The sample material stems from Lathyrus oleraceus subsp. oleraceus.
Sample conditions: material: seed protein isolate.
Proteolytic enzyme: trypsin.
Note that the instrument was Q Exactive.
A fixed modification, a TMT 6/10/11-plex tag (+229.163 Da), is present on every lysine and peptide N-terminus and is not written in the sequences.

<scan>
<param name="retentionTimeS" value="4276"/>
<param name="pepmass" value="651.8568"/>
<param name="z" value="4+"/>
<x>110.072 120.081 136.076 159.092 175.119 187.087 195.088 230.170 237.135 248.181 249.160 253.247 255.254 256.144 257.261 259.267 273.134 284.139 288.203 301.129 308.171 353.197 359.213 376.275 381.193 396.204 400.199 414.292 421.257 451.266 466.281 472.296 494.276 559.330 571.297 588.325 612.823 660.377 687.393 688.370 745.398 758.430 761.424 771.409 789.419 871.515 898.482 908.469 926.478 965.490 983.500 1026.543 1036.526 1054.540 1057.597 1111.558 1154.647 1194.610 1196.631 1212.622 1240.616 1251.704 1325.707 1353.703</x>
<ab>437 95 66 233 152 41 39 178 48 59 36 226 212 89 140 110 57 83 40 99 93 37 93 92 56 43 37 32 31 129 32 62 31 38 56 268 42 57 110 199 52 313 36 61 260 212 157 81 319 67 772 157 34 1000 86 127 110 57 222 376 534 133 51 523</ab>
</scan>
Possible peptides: {"ELSETHGAWLPPWLAVHYLR": "99%"}
Mods: only the fixed ones
Formula: C121[13C]4H183N30[15N]O30
Precursor mass error: +5.0 ppm
Share of listed intensity explained: 83%
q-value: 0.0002
Order not shown by the fragments: none
Peak identities: 1054.540 (b8), 983.500 (b7), 1240.616 (b9), 1353.703 (b10), 110.072 (immonium H), 1212.622 (a9), 926.478 (b6), 758.430 (y6), 588.325 (y4), 789.419 (b5), 159.092 (immonium W), 871.515 (y7), 688.370 (b4), 230.170 (tag ion), 898.482 (a6), 1026.543 (a8), 175.119 (y1), 1251.704 (y10), 451.266 (y3), 1154.647 (y9), 687.393 (y5), 301.129 (HY internal), 359.213 (b1), 308.171 (AVH internal), 256.144 (PW-CO internal), 1057.597 (y8), 284.139 (PW internal), 908.469 (b6-H2O), 965.490 (b7-H2O), 136.076 (immonium Y), 472.296 (b2), 771.409 (b5-H2O), 273.134 (HY-CO internal), 660.377 (a4), 571.297 (y4-NH3), 381.193 (PPW internal), 1325.707 (a10), 237.135 (VH internal), 288.203 (y2), 195.088 (HG internal), 559.330 (b3), 400.199 (VHY internal), 761.424 (a5), 1036.526 (b8-H2O), 494.276 (WLPP internal), 421.257 (LAVH internal)